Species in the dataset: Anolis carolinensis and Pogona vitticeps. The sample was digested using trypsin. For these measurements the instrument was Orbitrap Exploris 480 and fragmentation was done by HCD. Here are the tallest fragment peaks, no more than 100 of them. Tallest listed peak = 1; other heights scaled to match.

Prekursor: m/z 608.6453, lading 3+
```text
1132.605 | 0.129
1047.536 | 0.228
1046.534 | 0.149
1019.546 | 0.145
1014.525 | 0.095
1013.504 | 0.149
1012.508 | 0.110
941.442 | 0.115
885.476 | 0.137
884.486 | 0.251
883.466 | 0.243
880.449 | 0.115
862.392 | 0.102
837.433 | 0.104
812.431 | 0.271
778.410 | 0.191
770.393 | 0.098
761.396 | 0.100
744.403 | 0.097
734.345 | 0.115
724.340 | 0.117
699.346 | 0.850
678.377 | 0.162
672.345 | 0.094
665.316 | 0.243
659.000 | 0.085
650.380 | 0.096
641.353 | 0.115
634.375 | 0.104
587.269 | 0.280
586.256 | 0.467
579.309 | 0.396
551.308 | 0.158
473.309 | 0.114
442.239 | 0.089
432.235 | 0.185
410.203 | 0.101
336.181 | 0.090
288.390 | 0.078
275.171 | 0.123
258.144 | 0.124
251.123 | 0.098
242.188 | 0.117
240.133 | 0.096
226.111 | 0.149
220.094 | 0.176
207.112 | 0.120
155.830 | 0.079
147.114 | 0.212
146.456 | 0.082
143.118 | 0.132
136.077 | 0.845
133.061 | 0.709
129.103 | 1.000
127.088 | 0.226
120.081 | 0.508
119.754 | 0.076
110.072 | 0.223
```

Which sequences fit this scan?
NERADLIAYLKESTSN, 99%

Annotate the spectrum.
  133.061 y1
  136.077 imm(Y)
  220.094 y2
  442.239 b8^2
  586.256 b5
  665.316 y6
  699.346 b6
  778.410 y7
  812.431 b7
  837.433 b15-18^2
  883.466 b8
  1012.508 y9
  1046.534 b9

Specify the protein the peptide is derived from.
Cytochrome c (LOC110072471, A0A6J0SS38, Pogona vitticeps), residues 90 to 105.

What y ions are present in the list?
y1, y2, y6, y7 and y9.

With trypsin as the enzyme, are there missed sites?
The enzyme failed to cut after R3 and K11, giving a count of 2.